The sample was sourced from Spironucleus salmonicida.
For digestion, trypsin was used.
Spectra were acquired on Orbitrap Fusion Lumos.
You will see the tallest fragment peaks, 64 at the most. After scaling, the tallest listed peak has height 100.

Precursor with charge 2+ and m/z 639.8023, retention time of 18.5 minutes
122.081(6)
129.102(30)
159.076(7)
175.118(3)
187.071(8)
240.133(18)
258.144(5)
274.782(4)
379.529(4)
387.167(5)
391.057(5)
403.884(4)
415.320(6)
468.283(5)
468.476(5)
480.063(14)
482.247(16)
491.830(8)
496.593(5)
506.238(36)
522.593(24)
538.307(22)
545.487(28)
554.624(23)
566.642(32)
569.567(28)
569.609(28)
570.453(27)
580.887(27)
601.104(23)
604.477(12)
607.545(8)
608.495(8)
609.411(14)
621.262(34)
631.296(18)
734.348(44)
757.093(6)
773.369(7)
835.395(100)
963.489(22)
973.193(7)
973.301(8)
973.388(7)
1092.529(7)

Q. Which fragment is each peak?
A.
175.118 → y1 +R
506.238 → y4 +MAE
621.262 → y5 +D
734.348 → y6 +L
835.395 → y7 +T
963.489 → y8 +K
482.247 → y8²⁺
1092.529 → y9 +E
187.071 → b2 +DA
773.369 → b7
159.076 → a2

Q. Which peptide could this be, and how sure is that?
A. DAEKTLDMAER
Confidence: 0.99

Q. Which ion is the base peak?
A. Peak at m/z 835.395, assigned y7: the last 7 residues (TLDMAER), charge 1+.

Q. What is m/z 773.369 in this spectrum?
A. m/z: 773.369 | Ion: b7 | Description: the first 7 residues (DAEKTLD), charge 1+

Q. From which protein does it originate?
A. WD40 repeat protein (SS50377_18663, V6LM86), residues 1005 to 1015.

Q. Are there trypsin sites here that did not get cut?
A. 1, after K4.